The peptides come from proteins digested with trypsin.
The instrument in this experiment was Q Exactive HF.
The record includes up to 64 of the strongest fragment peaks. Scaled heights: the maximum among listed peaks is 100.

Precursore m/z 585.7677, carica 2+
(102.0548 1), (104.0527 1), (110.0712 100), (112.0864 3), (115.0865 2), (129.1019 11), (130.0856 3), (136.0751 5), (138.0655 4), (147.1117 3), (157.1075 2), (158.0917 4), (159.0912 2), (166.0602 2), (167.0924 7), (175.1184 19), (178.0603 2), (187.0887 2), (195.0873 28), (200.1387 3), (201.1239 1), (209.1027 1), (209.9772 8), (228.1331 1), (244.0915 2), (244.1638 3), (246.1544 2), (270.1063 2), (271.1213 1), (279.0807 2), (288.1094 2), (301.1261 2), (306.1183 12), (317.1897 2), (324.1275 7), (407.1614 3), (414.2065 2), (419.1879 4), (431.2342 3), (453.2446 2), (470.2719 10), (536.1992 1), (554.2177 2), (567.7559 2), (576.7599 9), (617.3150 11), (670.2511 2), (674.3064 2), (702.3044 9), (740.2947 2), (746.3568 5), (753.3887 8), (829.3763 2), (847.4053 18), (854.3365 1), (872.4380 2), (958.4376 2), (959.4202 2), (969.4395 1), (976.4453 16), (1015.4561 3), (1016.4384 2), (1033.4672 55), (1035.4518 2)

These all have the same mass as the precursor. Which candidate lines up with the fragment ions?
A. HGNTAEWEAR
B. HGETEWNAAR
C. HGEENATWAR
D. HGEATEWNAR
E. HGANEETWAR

B
In terms of matched b and y ions, the counts are 5 for A, 14 for B, 7 for C, 7 for D and 5 for E.

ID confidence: 0.99
Marked peaks:
* 102.0548 = immonium E
* 110.0712 = immonium H
* 112.0864 = immonium R-17
* 157.1075 = y1-18
* 158.0917 = y1-17
* 159.0912 = immonium W
* 167.0924 = a2
* 175.1184 = y1
* 195.0873 = b2
* 246.1544 = y2
* 301.1261 = internal-WN
* 306.1183 = b3-18
* 317.1897 = y3
* 324.1275 = b3
* 407.1614 = b4-18
* 414.2065 = y4-17
* 431.2342 = y4
* 554.2177 = b5
* 576.7599 = precursor-18^2
* 617.3150 = y5
* 740.2947 = b6
* 746.3568 = y6
* 847.4053 = y7
* 854.3365 = b7
* 958.4376 = y8-18
* 959.4202 = y8-17
* 976.4453 = y8
* 1015.4561 = y9-18
* 1016.4384 = y9-17
* 1033.4672 = y9
Another precursor seems to contribute: MMRPGEPPTR/2 at m/z 586.29, with b3 419.1879, y4 470.2719, b6 702.3044, y7 753.3887